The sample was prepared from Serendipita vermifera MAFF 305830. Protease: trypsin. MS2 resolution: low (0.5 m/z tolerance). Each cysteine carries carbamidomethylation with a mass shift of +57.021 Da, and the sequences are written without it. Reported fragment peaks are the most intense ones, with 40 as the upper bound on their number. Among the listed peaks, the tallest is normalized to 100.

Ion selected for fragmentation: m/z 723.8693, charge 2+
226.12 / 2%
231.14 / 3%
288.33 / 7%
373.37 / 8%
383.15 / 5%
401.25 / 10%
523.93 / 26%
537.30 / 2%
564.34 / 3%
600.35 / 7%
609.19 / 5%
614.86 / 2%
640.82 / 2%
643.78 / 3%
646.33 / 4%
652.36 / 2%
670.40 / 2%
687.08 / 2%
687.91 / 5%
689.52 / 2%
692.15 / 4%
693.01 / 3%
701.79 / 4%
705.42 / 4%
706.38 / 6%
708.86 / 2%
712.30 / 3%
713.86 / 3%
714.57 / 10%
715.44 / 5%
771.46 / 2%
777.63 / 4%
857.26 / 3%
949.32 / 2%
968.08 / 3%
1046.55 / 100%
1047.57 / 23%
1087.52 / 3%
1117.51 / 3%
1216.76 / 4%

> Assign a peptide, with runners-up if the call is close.
1. TEGLPGDNVGFNVK (confidence 99%)

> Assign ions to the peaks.
231.14 b(2) | 288.33 b(3) | 373.37 a(4) | 383.15 b(4)-H2O | 401.25 b(4) | 523.93 y(10) 2+ | 537.30 b(6)-H2O | 564.34 y(5) | 652.36 b(7)-H2O | 670.40 b(7) | 714.57 parent-H2O 2+ | 777.63 y(7) | 1046.55 y(10) | 1047.57 y(10) M+1 | 1087.52 b(11) | 1216.76 y(12)

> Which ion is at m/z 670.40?
Peak m/z 670.40 -> b(7): the first 7 residues (TEGLPGD), charge 1+.

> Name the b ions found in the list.
b2, b3, b4, b7 and b11.